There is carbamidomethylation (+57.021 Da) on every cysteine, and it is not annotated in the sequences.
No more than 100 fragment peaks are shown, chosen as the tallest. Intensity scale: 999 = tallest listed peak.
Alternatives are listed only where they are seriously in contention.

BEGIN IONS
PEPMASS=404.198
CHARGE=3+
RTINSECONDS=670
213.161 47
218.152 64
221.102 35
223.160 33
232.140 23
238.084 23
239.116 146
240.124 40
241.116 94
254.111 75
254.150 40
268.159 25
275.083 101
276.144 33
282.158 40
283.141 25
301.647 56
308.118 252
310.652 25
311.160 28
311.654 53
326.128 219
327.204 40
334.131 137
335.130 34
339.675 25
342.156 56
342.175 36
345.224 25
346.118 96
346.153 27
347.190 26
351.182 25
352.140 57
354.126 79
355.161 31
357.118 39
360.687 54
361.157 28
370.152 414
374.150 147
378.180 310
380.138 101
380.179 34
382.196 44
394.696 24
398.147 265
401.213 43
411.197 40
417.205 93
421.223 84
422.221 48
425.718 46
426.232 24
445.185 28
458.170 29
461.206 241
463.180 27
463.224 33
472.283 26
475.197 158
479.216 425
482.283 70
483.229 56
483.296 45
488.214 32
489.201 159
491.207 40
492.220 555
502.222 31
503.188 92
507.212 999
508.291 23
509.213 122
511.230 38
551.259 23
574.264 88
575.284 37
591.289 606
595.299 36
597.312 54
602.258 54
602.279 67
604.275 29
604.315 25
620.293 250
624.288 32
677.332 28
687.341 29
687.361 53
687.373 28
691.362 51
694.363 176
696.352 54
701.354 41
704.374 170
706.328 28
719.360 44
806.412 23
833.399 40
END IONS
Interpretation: HTMHIVNCAK
How sure: confident, 99%
PTMs: only the fixed ones; Molecular formula: C50H83N17O14S2; Calculated mass: 1209.5747 Da; Matched intensity: 59%; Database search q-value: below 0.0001; Measured neutral mass: 1209.572 Da
Labelled peaks: [(218.15, "y2"), (378.18, "y3"), (492.22, "y4"), (591.29, "y5"), (704.37, "y6"), (421.22, "y7^2"), (239.12, "b2"), (370.15, "b3"), (507.21, "b4"), (254.11, "b4^2"), (620.29, "b5"), (310.65, "b5^2"), (719.36, "b6"), (833.40, "b7"), (417.21, "b7^2"), (361.16, "y3-NH3"), (475.20, "y4-NH3"), (574.26, "y5-NH3"), (687.34, "y6-NH3"), (221.10, "b2-H2O"), (352.14, "b3-H2O"), (489.20, "b4-H2O"), (602.28, "b5-H2O"), (301.65, "b5-H2O^2"), (701.35, "b6-H2O"), (351.18, "b6-H2O^2"), (488.21, "b8-H2O^2"), (342.16, "a3"), (479.22, "a4"), (213.16, "int. IV"), (327.20, "int. IVN"), (346.12, "int. NCA"), (374.15, "int. VNC"), (445.19, "int. VNCA")]

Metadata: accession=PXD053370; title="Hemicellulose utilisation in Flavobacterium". Sample source (organism): Flavobacterium sp. F52. The sample: strain: DSM2064 (UW101); material: whole cells; medium: minimal A medium with glucose. Cleaved with trypsin. The measurements were made on Orbitrap Fusion.